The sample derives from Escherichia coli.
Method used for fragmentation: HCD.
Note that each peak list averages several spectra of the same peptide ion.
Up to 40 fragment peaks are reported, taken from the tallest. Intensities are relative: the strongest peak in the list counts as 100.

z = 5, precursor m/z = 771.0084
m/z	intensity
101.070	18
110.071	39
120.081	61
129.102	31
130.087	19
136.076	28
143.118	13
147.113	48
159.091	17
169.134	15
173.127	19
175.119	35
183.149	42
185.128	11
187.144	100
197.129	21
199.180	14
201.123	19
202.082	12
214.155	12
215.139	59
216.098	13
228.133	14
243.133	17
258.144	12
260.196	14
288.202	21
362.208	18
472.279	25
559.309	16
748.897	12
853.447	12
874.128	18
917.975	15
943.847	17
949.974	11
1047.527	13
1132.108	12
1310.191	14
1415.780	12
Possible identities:
* TIFASNTSSLPIGDIAAHATRPEQVIGLHFFSPVEK (probable, 90%)
PTMs: none
Formula: C175H272N46O52
Calculated monoisotopic mass: 3850.0054 Da
Bond coverage: 9 of 35
Protein's organism: Escherichia coli
Fragment annotation:
101.070	18	immonium Q
110.071	39	immonium H
120.081	61	immonium F
129.102	31	y1-H2O
130.087	19	y1-NH3
136.076	28	?
143.118	13	?
147.113	48	y1
159.091	17	?
169.134	15	?
173.127	19	int SL-CO
175.119	35	?
183.149	42	?
185.128	11	int IA
187.144	100	a2
197.129	21	b2-H2O
199.180	14	?
201.123	19	int SL
202.082	12	int SN
214.155	12	?
215.139	59	b2
216.098	13	int NT
228.133	14	int QV
243.133	17	?
258.144	12	y2-H2O
260.196	14	?
288.202	21	?
362.208	18	b3
472.279	25	y4
559.309	16	y5
748.897	12	?
853.447	12	y7
874.128	18	?
917.975	15	?
943.847	17	y26(3+)
949.974	11	?
1047.527	13	?
1132.108	12	y20(2+)
1310.191	14	y24(2+)
1415.780	12	?